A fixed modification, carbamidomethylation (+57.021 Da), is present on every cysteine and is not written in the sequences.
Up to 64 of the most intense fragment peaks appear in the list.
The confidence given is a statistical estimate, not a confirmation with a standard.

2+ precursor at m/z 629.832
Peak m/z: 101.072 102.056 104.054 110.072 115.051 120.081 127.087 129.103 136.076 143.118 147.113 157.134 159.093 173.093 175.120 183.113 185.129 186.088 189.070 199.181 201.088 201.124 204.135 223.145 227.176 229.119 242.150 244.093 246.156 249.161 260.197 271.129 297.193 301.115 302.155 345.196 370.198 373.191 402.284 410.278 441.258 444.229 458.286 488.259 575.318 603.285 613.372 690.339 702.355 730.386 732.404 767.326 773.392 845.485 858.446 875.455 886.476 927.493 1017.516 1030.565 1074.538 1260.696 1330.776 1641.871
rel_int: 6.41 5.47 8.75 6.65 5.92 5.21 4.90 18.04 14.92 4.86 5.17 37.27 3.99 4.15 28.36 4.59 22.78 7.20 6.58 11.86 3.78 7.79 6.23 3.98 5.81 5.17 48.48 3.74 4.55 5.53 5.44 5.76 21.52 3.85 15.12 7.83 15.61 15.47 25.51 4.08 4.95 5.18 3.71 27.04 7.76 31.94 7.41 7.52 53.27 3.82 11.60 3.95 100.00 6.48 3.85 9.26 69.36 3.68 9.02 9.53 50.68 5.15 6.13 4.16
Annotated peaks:
175.12  y1 +R
246.16  y2 +A
488.26  y4 +NQ
603.29  y5 +D
702.36  y6 +V
773.39  y7 +A
886.48  y8 +L
1017.52  y9 +M
1074.54  y10 +G
185.13  b2 +AL
242.15  b3 +G
373.19  b4 +M
157.13  a2
345.20  a4
189.07  internal-GM
302.16  internal-LGM
101.07  imm Q
104.05  imm M
Top hit: ALGMLAVDNQAR (99%)
PTMs: none; Theoretical neutral mass: 1257.6500 Da; Cleavages seen: 9 of 11; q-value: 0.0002; Neutral mass: 1257.649 Da; Stretches of unproven order: A1-L2, N9-Q10

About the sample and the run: Origin (species): Enterobacter cloacae. The sample: strain: ATCC 23355; material: cell lysate; extract: streptavidin enrichment of click-labelled proteins. Peptides were generated by digestion with trypsin. Data were collected on Q Exactive Plus. The peak lists were processed by MaxQuant, which moves fragments of known charge to their 1+ m/z.